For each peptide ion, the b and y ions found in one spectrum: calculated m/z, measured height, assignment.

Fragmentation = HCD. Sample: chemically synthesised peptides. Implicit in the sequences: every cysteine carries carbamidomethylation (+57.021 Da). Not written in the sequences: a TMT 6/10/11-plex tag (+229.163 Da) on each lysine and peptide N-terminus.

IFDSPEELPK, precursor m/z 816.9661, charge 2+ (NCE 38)
343.254 35 b1
376.276 16 y1
473.328 100 y2
490.323 12 b2
586.413 16 y3
605.350 69 b3
692.382 20 b4
715.455 6 y4
789.434 1 b5
844.498 2 y5
918.477 8 b6
941.551 12 y6
1028.583 13 y7
1047.520 22 b7
1143.609 4 y8
1160.604 12 b8
1290.678 4 y9

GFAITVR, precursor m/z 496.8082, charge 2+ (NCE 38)
175.119 100 y1
274.187 7 y2
287.192 11 b1
375.235 6 y3
434.260 19 b2
488.319 8 y4
505.297 67 b3
559.356 6 y5
618.381 46 b4
706.425 5 y6
719.429 36 b5

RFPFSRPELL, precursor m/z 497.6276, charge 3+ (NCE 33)
132.102 100 y1
193.639 82 b1++
245.186 41 y2
267.173 41 b2++
386.271 29 b1
389.234 12 b4++
432.750 47 b5++
471.281 12 y4
510.801 29 b6++
559.327 12 b7++
623.848 41 b8++
627.382 6 y5
680.390 12 b9++
714.414 65 y6
861.483 24 y7
958.536 59 y8

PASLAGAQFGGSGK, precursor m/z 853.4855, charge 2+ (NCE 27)
376.276 33 y1
398.260 59 b2
433.297 35 y2
485.292 65 b3
520.329 21 y3
577.351 23 y4
598.376 89 b4
634.372 75 y5
669.413 100 b5
726.435 36 b6
781.441 71 y6
797.472 53 b7
909.499 37 y7
925.530 53 b8
980.536 28 y8
1037.558 82 y9
1072.599 18 b9
1108.595 66 y10
1129.620 7 b10
1186.642 9 b11
1221.679 20 y11
1273.674 8 b12
1308.711 22 y12

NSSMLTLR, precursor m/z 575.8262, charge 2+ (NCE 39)
175.119 100 y1
288.203 10 y2
344.213 21 b1
389.251 6 y3
431.245 13 b2
502.335 6 y4
518.277 41 b3
633.375 6 y5
649.318 83 b4
720.407 10 y6
762.402 54 b5
807.439 17 y7
863.449 36 b6

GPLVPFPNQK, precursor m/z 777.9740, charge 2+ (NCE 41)
287.192 60 b1
376.276 37 y1
384.244 21 b2
497.328 100 b3
504.334 18 y2
596.397 51 b4
618.377 8 y3
715.430 63 y4
840.518 3 b6
862.498 9 y5
959.551 15 y6